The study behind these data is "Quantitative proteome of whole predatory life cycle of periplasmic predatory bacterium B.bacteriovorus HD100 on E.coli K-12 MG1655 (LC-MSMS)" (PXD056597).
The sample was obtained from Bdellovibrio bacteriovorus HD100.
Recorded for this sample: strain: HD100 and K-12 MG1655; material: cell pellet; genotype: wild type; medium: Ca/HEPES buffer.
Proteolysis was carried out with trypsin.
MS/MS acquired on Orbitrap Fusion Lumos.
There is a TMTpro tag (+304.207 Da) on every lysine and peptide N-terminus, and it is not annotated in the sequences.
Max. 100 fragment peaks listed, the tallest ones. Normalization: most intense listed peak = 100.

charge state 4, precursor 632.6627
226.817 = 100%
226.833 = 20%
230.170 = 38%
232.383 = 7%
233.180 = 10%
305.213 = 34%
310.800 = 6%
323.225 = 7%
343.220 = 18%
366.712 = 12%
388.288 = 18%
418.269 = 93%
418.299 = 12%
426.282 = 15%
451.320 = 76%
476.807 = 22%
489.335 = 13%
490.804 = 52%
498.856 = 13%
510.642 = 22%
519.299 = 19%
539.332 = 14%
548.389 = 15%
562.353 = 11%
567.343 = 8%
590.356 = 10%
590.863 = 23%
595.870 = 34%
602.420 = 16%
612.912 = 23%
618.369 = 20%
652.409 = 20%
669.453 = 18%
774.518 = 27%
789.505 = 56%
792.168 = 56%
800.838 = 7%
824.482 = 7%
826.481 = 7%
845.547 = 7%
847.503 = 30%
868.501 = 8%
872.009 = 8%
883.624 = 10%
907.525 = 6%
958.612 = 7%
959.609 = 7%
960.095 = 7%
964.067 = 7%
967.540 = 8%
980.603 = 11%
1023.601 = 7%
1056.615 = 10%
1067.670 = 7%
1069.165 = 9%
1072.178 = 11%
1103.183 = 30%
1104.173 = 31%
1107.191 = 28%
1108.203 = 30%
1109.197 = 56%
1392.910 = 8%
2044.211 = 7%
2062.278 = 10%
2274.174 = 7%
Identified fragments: 451.32 = y1 +K | 883.62 = y2 +K | 498.86 = y3^2 +L | 548.39 = y4^2 +V | 612.91 = y5^2 +E | 669.45 = y6^2 +L | 774.52 = y8^2 +PI | 426.28 = b2^2 +NK | 980.60 = b3 +E | 490.80 = b3^2 | 539.33 = b4^2 +P | 595.87 = b5^2 +I | 652.41 = b6^2 +L | 305.21 = cleaved tag
Match: NKEPILEVLKK
Conf.: 0.99
Alternatives: none found
Molecular formula: C92[13C]28H207N19[15N]8O29
Monoisotopic mass: 2526.6255 Da
Error: -1.5 ppm
Intensity explained: 27%
Bond coverage: 9 of 10
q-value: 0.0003
Protein's organism: Bdellovibrio bacteriovorus
Precursor neutral mass: 2526.622 Da
Residues the ladder does not order: N1-K2